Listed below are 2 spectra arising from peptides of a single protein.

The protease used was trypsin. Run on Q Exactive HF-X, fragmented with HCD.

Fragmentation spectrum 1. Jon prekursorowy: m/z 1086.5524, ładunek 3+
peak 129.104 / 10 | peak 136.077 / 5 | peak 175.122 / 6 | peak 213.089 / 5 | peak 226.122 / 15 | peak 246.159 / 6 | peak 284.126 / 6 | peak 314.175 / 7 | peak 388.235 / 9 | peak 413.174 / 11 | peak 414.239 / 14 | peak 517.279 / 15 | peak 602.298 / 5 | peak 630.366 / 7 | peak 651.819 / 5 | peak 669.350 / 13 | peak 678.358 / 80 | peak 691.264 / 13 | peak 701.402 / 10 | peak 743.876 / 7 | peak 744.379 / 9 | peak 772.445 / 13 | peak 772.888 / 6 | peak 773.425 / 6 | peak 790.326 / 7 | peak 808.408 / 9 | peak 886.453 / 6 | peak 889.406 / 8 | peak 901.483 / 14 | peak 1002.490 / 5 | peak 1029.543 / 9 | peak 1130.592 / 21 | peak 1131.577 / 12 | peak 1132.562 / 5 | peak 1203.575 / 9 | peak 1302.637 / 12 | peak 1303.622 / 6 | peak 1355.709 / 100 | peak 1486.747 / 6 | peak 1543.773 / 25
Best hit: GDKIPDAEYDVVIEAVGMPQTQEAAIEAAAR (prob. 0.99)
Fragment ions: y1 175.122, y2 246.159, y4 388.235, y5 517.279, y6 630.366, y7 701.402, y8 772.445, y9 901.483, y10 1029.543, y11 1130.592, y13 1355.709, y13^2 678.358, y14 1486.747, y14^2 743.876, y15 1543.773, b4 414.239, b11 1203.575, b12 1302.637, b12^2 651.819, b14^2 772.888, b15^2 808.408, b17^2 886.453, y13-H2O^2 669.350, b3-NH3 284.126, int(PD) 213.089, int(PQ) 226.122, int(DVV) 314.175, int(PDAE) 413.174, int(PDAEYD) 691.264, Imm-Y 136.077, y14^2 M+1 744.379

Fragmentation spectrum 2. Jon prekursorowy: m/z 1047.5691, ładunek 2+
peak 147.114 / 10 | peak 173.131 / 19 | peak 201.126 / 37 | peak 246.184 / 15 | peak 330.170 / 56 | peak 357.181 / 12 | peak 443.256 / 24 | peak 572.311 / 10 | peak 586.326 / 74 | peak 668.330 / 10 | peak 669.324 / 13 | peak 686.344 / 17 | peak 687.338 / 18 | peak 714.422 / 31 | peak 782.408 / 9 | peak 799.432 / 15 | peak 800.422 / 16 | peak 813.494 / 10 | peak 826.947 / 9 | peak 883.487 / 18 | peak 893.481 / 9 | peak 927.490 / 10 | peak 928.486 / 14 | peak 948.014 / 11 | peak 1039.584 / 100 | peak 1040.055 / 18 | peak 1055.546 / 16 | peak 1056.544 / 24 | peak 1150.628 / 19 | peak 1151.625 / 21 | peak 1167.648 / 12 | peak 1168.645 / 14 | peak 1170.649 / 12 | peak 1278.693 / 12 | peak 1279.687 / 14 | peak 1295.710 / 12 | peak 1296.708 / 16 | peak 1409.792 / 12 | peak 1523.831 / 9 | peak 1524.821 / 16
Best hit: SLELQDLQQPEVKPNEVK (prob. 0.99)
Fragment ions: y1 147.114, y2 246.184, y5 586.326, y6 714.422, y7 813.494, y9 1039.584, y10 1167.648, y11 1295.710, y13 1523.831, b2 201.126, b3 330.170, b4 443.256, b6 686.344, b7 799.432, b8 927.490, b9 1055.546, y10-NH3 1150.628, y11-NH3 1278.693, b6-H2O 668.330, b7-NH3 782.408, a2 173.131, int(LQD) 357.181, y10-NH3 M+1 1151.625, y10 M+1 1168.645, y11-NH3 M+1 1279.687, y11 M+1 1296.708

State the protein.
Zinc-dependent alcohol dehydrogenase family protein (KII88_01880, A0AB35FY11, Leuconostoc gelidum).

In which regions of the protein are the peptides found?
SLELQDLQQPEVKPNEVK (11-28), GDKIPDAEYDVVIEAVGMPQTQEAAIEAAAR (218-248).

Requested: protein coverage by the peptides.
covered=49; length=338 residues; coverage=14%